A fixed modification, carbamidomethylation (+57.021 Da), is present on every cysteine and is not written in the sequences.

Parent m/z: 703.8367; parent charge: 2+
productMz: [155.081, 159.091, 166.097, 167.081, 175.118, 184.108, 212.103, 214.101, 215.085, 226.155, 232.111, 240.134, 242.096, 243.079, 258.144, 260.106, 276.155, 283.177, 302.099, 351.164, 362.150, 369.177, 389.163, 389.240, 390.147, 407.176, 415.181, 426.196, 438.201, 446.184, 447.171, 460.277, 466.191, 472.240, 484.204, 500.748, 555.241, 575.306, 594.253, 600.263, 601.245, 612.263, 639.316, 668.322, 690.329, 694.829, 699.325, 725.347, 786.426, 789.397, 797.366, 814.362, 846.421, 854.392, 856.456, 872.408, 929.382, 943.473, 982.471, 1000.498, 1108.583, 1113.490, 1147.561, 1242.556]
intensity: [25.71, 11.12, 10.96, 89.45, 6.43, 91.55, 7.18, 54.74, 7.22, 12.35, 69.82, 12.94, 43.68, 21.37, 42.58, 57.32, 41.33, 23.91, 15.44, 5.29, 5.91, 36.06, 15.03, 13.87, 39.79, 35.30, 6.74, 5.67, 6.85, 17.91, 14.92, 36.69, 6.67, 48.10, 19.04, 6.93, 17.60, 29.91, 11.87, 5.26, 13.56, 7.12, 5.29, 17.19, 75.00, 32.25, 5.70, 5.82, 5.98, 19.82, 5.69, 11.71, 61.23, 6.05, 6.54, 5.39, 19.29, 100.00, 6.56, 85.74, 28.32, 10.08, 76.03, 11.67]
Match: QMFGPGVDN(+0.98)AIEK
Certainty: confident, 99%
Not ruled out: nothing close
Modifications: deamidation on N9 | Formula: C61H95N15O21S | Intensity explained: 71% | Bond coverage: 10 of 12
Fragment annotation:
| m/z | ion |
|---|---|
| 276.155 | y2 +EK |
| 389.240 | y3 +I |
| 460.277 | y4 +A |
| 575.306 | y5 +N(+0.98) |
| 690.329 | y6 +D |
| 789.397 | y7 +V |
| 846.421 | y8 +G |
| 943.473 | y9 +P |
| 472.240 | y9^2+ |
| 1000.498 | y10 +G |
| 500.748 | y10^2+ |
| 1147.561 | y11 +F |
| 260.106 | b2 +QM |
| 407.176 | b3 +F |
| 258.144 | y2-H2O |
| 242.096 | b2-H2O |
| 243.079 | b2-NH3 |
| 389.163 | b3-H2O |
| 390.147 | b3-NH3 |
| 446.184 | b4-H2O |
| 447.171 | b4-NH3 |
| 600.263 | b6-H2O |
| 601.245 | b6-NH3 |
| 699.325 | b7-H2O |
| 814.362 | b8-H2O |
| 929.382 | b9-H2O |
| 1242.556 | b12-H2O |
| 232.111 | a2 |
| 694.829 | prec-H2O^2+ |
| 155.081 | internal GP |
| 212.103 | internal GPG |
| 302.099 | internal DN(+0.98)A |
| 369.177 | internal PGVD |
| 415.181 | internal DN(+0.98)AI |
| 484.204 | internal PGVDN(+0.98) |
| 555.241 | internal PGVDN(+0.98)A |

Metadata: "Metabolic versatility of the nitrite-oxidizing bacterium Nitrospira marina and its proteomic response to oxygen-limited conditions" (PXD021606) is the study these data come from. Sample from Nitrospira marina Nb-295. Sample conditions: strain: Nb-295; material: cells. Cleaved with trypsin. The instrument used was Q Exactive.